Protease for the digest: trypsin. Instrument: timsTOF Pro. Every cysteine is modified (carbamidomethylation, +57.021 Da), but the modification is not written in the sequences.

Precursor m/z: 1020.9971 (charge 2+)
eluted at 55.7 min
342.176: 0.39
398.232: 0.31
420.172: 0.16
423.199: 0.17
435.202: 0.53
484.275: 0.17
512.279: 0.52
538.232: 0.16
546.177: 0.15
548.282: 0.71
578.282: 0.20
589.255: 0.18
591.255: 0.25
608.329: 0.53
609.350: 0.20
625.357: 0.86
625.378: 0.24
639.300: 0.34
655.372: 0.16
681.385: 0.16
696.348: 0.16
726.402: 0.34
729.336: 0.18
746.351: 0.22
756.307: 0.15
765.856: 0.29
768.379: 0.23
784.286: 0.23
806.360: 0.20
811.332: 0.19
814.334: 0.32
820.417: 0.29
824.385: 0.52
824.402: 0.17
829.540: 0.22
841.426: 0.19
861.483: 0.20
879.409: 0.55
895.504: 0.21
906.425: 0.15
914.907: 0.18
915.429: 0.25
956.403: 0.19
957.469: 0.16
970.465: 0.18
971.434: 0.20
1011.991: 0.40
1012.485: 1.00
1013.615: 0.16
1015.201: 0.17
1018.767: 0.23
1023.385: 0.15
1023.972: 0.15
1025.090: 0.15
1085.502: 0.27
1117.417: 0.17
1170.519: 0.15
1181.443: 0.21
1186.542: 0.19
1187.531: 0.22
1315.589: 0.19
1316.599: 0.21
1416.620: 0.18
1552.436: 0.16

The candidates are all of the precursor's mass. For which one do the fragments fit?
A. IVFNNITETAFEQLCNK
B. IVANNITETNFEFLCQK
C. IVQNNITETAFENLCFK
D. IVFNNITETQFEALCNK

B.

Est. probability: 99%
Fragment ions:
1012.485,precursor-NH3^2
625.357,b6
548.282,y4
879.409,y14^2
608.329,b6-NH3
435.202,y3
512.279,b5
1011.991,precursor-H2O^2
342.176,int. NNI
726.402,b7
398.232,b4
1085.502,y8
1316.599,y10 iso1
1315.589,y10
1186.542,y9
1416.620,y11
914.907,y15^2
824.402,y6
906.425,y15-NH3^2